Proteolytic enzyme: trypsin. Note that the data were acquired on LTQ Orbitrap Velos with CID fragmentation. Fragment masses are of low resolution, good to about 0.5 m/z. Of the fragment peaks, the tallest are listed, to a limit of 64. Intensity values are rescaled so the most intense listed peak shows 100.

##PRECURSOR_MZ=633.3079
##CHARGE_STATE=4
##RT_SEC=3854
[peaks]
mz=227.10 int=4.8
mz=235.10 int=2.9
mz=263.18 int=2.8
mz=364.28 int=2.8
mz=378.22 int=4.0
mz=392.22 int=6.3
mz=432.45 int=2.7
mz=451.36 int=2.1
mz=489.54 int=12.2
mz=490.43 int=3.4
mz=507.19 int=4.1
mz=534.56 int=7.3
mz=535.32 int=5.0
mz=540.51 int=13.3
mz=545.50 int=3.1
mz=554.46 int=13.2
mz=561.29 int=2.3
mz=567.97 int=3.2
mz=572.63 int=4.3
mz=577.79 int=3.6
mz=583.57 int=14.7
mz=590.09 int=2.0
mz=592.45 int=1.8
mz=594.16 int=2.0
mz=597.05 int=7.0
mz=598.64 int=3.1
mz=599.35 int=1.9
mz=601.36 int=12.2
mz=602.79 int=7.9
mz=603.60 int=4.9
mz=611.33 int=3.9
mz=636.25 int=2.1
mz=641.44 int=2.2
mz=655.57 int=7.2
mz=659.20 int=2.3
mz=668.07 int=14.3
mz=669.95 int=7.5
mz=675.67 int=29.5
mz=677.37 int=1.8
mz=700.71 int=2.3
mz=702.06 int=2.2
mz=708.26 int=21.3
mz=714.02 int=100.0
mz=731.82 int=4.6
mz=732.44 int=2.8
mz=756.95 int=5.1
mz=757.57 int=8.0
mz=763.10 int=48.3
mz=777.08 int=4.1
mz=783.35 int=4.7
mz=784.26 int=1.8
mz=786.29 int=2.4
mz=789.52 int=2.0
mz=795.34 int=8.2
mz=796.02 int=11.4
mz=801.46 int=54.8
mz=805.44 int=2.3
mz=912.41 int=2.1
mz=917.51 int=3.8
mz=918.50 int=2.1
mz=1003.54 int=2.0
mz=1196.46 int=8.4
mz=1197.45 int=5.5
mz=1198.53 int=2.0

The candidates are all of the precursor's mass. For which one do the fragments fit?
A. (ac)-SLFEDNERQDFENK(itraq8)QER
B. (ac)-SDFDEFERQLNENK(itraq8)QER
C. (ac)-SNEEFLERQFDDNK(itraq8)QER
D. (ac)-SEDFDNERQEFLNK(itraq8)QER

B, that is, (ac)-SDFDEFERQLNENK(itraq8)QER. Matched fragment ions of the b and y series: 9 for A, 24 for B, 9 for C and 10 for D.

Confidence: very high
Assignments:
y6++	554.46
y8++	668.07
y9++	731.82
y10+++	540.51
y11+++	583.57
y13+++	675.67
y14+++	714.02
y15+++	763.10
b3	392.22
b4	507.19
b5	636.25
b6	783.35
b7	912.41
b9	1196.46
b12++	777.08
b2-H2O	227.10
b6 isotope	784.26
b9 isotope	1197.45